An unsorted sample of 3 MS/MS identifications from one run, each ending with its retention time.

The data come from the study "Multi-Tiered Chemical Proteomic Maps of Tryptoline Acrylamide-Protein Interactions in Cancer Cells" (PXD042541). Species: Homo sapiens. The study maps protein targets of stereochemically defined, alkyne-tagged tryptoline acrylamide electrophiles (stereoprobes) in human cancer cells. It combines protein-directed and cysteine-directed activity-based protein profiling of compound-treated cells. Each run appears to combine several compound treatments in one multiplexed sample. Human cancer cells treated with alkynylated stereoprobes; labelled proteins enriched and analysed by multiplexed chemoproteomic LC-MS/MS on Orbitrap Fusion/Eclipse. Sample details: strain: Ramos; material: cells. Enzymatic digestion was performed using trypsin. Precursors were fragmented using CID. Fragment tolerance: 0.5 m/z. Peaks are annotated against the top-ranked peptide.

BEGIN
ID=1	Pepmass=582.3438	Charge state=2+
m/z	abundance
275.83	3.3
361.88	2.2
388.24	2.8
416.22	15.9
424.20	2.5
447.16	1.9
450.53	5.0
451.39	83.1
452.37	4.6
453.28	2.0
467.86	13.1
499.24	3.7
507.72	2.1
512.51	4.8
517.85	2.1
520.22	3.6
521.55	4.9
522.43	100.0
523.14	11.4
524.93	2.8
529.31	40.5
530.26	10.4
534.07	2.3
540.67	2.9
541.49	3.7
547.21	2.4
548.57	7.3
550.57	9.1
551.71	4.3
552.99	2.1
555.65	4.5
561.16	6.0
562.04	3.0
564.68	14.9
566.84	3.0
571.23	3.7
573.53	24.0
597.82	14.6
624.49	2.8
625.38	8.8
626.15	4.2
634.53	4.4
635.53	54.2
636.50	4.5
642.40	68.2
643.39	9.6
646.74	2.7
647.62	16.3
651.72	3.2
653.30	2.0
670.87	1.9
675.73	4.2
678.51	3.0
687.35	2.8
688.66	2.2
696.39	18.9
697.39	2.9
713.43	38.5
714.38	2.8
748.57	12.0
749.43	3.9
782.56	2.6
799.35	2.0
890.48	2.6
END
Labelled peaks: 451.39 y1; 522.43 y2; 635.53 y3; 748.57 y4; 467.86 y5^2+; 416.22 b3; 529.31 b4; 642.40 b5; 713.43 b6; 625.38 b5-17; 696.39 b6-17; 388.24 a3; 573.53 p-18^2+; 452.37 y1 13C; 530.26 b4 13C; 636.50 y3 13C; 643.39 b5 13C; 697.39 b6-17 13C; 714.38 b6 13C; 749.43 y4 13C
Sequence: DNWLLAK[+304.2071], 0.99
Recorded at 75.1 min

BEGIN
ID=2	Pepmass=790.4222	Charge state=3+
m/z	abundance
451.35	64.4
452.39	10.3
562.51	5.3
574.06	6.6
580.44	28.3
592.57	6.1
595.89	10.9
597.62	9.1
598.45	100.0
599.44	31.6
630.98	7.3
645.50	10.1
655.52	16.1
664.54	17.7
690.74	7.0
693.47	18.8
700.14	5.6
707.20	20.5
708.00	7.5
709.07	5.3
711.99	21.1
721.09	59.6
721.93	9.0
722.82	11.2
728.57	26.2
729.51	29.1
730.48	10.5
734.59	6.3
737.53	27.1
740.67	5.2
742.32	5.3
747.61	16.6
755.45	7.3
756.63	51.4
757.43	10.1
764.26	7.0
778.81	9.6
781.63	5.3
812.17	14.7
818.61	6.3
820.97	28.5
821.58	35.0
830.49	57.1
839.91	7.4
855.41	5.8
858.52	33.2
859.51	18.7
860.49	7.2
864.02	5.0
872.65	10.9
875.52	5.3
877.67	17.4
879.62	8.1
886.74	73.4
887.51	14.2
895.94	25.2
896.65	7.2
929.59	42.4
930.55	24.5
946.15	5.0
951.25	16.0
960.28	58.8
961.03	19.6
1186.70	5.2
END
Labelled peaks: 451.35 y1; 598.45 y2; 729.51 y3; 858.52 y4; 929.59 y5; 1186.70 y8; 592.57 b7^2+; 664.54 b9^2+; 721.09 b10^2+; 756.63 b11^2+; 820.97 b12^2+; 886.74 b13^2+; 960.28 b14^2+; 580.44 y2-18; 655.52 b9-18^2+; 711.99 b10-18^2+; 747.61 b11-18^2+; 812.17 b12-18^2+; 877.67 b13-18^2+; 951.25 b14-18^2+; 452.39 y1 13C; 599.44 y2 13C; 730.48 y3 13C; 859.51 y4 13C; 930.55 y5 13C
Sequence: MDFK[+304.2071]EDLSGIAEMFK[+304.2071], 0.99
Recorded at 149.2 min

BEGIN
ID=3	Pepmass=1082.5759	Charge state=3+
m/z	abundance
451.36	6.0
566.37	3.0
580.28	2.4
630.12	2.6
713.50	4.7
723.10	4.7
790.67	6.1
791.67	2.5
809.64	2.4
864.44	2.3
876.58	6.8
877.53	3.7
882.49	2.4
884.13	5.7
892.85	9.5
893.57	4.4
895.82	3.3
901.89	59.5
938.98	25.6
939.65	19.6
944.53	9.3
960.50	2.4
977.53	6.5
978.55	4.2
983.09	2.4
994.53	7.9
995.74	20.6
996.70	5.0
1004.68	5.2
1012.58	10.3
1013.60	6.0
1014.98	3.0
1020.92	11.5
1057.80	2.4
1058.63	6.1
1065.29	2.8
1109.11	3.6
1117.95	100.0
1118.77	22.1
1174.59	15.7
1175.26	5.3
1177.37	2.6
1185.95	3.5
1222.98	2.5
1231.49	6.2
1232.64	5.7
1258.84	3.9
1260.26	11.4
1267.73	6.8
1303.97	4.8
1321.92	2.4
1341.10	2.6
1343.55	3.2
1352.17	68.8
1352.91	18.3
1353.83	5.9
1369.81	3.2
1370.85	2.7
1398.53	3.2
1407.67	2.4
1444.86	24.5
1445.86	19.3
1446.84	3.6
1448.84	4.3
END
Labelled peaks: 451.36 y1; 566.37 y2; 713.50 y3; 876.58 y4; 1004.68 y5; 1444.86 y9; 995.74 y11^2+; 1117.95 y13^2+; 1174.59 y14^2+; 1231.49 y15^2+; 1352.17 y18^2+; 944.53 y19^3+; 1020.92 y21^3+; 1012.58 b10; 1369.81 b13; 1065.29 b17^2+; 882.49 b9-17; 994.53 b10-18; 892.85 b14-18^2+; 901.89 b14^2+ or y18^3+; 877.53 y4 13C; 1013.60 b10 13C; 1370.85 b13 13C; 1445.86 y9 13C
Sequence: SVNDQPSGNLPFLK[+304.2071]PDDIQYFDK[+304.2071], 0.99
Recorded at 121.2 min